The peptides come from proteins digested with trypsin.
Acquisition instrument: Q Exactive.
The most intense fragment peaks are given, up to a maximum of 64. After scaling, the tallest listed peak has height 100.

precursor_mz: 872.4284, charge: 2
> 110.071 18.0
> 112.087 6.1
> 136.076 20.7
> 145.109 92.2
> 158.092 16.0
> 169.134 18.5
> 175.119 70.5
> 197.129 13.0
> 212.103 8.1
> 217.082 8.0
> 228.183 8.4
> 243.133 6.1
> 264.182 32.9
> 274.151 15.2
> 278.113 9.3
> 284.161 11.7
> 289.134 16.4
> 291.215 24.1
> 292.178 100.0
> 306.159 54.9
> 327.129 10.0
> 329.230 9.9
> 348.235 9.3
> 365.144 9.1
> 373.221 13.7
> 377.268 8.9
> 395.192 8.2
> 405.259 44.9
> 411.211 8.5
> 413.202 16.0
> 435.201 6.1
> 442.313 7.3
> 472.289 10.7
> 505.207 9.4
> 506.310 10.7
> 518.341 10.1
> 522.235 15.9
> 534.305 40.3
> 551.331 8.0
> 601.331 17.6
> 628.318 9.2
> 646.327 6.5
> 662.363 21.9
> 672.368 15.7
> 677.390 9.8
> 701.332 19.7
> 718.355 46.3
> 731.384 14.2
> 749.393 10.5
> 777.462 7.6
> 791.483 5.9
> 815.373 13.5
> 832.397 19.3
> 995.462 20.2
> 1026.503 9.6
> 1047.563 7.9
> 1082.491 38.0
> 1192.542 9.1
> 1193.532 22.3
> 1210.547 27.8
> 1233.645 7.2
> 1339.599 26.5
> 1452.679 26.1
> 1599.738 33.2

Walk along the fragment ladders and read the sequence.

The precursor at m/z 872.4284 with charge 2+ has a neutral mass of 1742.842 Da.

The y series is read from the C-terminus and starts from water plus a proton (19.018):
y1 175.119: +156.101 = R
y2 306.159: +131.040 = M
y3 435.201: +129.042 = E
y4 522.235: +87.034 = S
y6 718.355: +196.120 = a gap consistent with P + V
y7 832.397: +114.042 = N
y8 995.462: +163.065 = Y
y9 1082.491: +87.029 = S
y10 1210.547: +128.056 = Q
y11 1339.599: +129.052 = E
y12 1452.679: +113.080 = L/I
The whole peptide (MH+) lies 291.17 above the last y ion, matching F with the terminal +144.10

b ions: N-terminus first, starting mass one proton (1.007):
b1 292.178: +291.171 = F with the terminal +144.10
b2 405.259: +113.081 = L/I
b3 534.305: +129.046 = E
b4 662.363: +128.058 = Q
b5 749.393: +87.030 = S
b7 1026.503: +277.110 = a gap consistent with N + Y

Together the steps give [iTRAQ4plex]-FLEQSYN{196.120}SEMR, with each open stretch written as its mass. Mass does not tell L from I, so L stands for either.

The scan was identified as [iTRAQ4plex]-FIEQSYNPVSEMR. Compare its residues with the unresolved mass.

196.120 = PV (calculated 196.121)
Its calculated mass is 1742.842 Da, and the precursor gives 1742.842.

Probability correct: 99%
Annotated peaks: [(292.178, "b1"), (145.109, "cleaved tag"), (175.119, "y1"), (306.159, "y2"), (718.355, "y6"), (405.259, "b2"), (534.305, "b3"), (1082.491, "y9"), (264.182, "a1"), (1210.547, "y10"), (1339.599, "y11"), (1452.679, "y12"), (1193.532, "y10-NH3"), (662.363, "b4"), (136.076, "imm(Y)"), (995.462, "y8"), (701.332, "y6-NH3"), (832.397, "y7"), (169.134, "int PV-CO"), (289.134, "y2-NH3"), (413.202, "int PVSE"), (158.092, "y1-NH3"), (522.235, "y4"), (731.384, "b5-H2O"), (815.373, "y7-NH3"), (197.129, "int PV"), (284.161, "int PVS"), (506.310, "a3"), (749.393, "b5"), (1026.503, "b7"), (505.207, "y4-NH3"), (278.113, "int YN"), (365.144, "int SYN"), (1192.542, "y10-H2O"), (377.268, "a2"), (212.103, "int NP"), (217.082, "int SE"), (243.133, "int IE"), (112.087, "imm(R-NH3)"), (435.201, "y3")]